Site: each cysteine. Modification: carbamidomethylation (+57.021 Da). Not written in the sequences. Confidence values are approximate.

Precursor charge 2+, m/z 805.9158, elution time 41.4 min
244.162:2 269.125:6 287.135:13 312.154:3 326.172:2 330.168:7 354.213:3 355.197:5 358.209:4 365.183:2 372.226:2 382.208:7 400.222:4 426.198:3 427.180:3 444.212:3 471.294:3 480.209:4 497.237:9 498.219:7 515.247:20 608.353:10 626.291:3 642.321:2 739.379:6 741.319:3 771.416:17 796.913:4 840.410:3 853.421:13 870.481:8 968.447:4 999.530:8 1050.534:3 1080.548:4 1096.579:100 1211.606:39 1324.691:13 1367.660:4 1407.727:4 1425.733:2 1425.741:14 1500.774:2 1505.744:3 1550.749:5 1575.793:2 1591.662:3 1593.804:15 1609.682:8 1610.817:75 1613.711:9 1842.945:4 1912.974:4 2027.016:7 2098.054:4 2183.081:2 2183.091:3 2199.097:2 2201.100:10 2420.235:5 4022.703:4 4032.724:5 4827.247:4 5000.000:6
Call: ANTLDPEVYHLNPK
ID confidence: near certain
Modified residues: none; Theoretical neutral mass: 1609.8100 Da; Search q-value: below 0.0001; Residues the ladder does not order: A1-N2, P13-K14
What each peak is:
y2: 244.162
b3-H2O: 269.125
b3: 287.135
int. TLD-H2O: 312.154
int. LDP: 326.172
int. TLD: 330.168
y3: 358.209
a4: 372.226
b4-H2O: 382.208
b4: 400.222
int. NTLD: 444.212
y4: 471.294
b5-H2O: 497.237
b5-NH3: 498.219
b5: 515.247
y5: 608.353
int. PEVYH: 626.291
int. PEVYHL: 739.379
y6: 771.416
parent-H2O^2: 796.913
b8: 840.410
y7: 870.481
y8: 999.530
y9: 1096.579
y10: 1211.606
y11: 1324.691
b12: 1367.660
y12-H2O: 1407.727
y12: 1425.741
parent: 1610.817

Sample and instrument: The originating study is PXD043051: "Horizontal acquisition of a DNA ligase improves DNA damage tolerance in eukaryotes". Sampled organism(s): Adineta vaga. Conditions of this sample: material: whole animal soluble protein extract. Digestion of the proteins employed trypsin. For these measurements the instrument was timsTOF Pro.